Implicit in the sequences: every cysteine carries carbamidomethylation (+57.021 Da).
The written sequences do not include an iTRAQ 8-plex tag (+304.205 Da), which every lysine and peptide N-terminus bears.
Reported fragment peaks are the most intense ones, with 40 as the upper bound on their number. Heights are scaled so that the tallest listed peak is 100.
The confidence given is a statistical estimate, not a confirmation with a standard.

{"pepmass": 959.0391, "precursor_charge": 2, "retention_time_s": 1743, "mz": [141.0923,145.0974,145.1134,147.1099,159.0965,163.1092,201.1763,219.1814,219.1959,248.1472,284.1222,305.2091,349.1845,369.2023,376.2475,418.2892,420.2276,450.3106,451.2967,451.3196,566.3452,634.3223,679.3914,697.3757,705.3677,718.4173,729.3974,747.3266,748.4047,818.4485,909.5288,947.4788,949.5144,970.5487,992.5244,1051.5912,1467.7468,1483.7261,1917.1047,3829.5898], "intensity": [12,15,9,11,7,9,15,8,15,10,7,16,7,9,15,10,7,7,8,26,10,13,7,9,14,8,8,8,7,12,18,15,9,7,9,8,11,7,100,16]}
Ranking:
  AEEAIEYGLADK: secure, 99%
Theoretical neutral mass: 1916.0352 Da; Precursor mass error: +14.8 ppm; Intensity explained: 25%; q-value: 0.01; Protein match: ATP-dependent Clp protease proteolytic subunit (Ahy_A09g042224, A0A445BF63); Location: 335-346; Taxon: Arachis hypogaea; Neutral mass: 1916.064 Da; Stretches of unproven order: Y7-A10
Peak assignments: 305.21 is tag ion | 376.25 is b1 | 451.32 is y1 | 566.35 is y2 | 634.32 is b3 | 705.37 is b4 | 818.45 is b5 | 947.48 is b6 | 970.55 is y6

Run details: The specimen is from Arachis hypogaea. The sample: run type: fraction series; material: shell; extract: high-pH reversed-phase peptide fraction; itraq channels: mixed treatment conditions. Proteolysis was carried out with trypsin. These spectra were measured on TripleTOF 5600.